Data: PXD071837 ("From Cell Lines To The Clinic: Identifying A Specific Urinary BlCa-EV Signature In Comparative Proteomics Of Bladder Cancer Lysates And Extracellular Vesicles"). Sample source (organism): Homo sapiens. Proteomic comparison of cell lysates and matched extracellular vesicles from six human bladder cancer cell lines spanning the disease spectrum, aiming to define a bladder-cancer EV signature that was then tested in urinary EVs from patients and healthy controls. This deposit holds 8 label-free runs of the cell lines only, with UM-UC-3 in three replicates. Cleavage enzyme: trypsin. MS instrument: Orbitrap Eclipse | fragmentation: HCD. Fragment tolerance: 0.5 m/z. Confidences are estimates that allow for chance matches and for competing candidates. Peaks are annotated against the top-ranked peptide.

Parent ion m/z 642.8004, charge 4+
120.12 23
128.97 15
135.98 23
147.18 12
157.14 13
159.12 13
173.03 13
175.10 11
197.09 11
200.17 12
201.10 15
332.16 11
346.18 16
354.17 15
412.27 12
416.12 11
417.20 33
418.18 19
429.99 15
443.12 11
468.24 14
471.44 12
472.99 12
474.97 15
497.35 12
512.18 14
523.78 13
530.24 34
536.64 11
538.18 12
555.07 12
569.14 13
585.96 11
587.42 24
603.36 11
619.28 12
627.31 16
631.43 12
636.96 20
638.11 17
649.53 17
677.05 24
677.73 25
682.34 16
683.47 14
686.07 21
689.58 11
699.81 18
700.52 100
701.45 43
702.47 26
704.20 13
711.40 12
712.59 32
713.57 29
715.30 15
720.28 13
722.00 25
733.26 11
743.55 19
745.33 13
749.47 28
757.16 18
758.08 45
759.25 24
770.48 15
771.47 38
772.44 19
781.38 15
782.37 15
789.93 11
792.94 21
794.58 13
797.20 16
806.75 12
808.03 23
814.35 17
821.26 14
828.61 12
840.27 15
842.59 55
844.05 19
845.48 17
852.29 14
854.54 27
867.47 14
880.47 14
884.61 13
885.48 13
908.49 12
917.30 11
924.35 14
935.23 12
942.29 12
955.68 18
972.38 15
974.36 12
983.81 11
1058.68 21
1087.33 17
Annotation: 147.18 y1+, 512.18 b6+, 569.14 b7+, 758.08 y20++, 770.48 b21++, 771.47 y8+, 772.44 y8+ 13C, 828.61 y9+, 842.59 b23++, 885.48 y10+, 972.38 y11+ or y25++
Call: AGPNTAGGAATPSSGGGGGGGGSGGGAGGERPK
Est. probability: 0.90
Mods: none
Molecular formula: C100H162N38O42
Precursor mass error: +0.6 ppm
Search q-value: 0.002
Source protein: Kinesin-like protein KIF3C (KIF3C, O14782)
Precursor neutral mass: 2567.172 Da
Order not shown by the fragments: A1-A6, G8-S13, S14-G21, G22-S23, G26-P32